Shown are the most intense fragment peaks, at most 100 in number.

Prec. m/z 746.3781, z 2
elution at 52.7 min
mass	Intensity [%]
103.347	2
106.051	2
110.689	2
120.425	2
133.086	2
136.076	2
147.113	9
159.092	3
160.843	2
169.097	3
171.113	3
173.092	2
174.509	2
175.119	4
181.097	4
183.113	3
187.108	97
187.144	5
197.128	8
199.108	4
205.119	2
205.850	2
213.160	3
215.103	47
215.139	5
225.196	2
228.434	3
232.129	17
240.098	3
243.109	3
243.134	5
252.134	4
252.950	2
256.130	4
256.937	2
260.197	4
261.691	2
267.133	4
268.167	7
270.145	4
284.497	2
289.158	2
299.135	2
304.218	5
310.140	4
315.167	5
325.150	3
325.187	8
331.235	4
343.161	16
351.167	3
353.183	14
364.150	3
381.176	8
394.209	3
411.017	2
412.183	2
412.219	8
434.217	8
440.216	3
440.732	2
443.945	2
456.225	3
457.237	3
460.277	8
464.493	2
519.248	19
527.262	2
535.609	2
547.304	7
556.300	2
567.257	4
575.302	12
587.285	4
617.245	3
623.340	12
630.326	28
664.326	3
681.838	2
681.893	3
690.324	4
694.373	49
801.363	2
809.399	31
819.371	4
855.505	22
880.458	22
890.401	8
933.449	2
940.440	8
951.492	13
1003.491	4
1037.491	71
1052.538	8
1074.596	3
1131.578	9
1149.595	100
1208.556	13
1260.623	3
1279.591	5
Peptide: DVQPTAWAYEALK
Confidence in the match: high, 99%
Modified residues: none | Elemental formula: C69H102N16O21 | Monoisotopic mass: 1490.7405 Da | Error: +0.7 ppm | Backbone bonds with an ion: 11 of 12
Fragment assignments:
1149.595,y10
187.108,a2
694.373,y6
215.103,b2
630.326,y11-H2O 2+
880.458,y7
343.161,b3
951.492,y8
575.302,y10 2+
623.340,y5
1131.578,y10-H2O
147.113,y1
325.187,VQP internal
1052.538,y9
460.277,y4
412.219,a4
315.167,a3
260.197,y2
252.134,PTA-H2O internal
270.145,PTA internal
331.235,y3
199.108,PT internal
181.097,PT-H2O internal
690.324,PTAWAY internal
456.225,PTAW internal
159.092,immonium W
325.150,b3-H2O
440.216,b4
1260.623,y11-NH3
364.150,AYE internal
171.113,PT-CO internal
527.262,PTAWA internal
136.076,immonium Y
440.732,y7 2+
173.092,TA internal

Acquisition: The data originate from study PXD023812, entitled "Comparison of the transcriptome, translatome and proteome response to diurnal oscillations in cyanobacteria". Source species: Synechocystis sp. PCC 6803 substr. GT-I. Digestion was done with trypsin. Instrument: Q Exactive HF (fragmentation by HCD).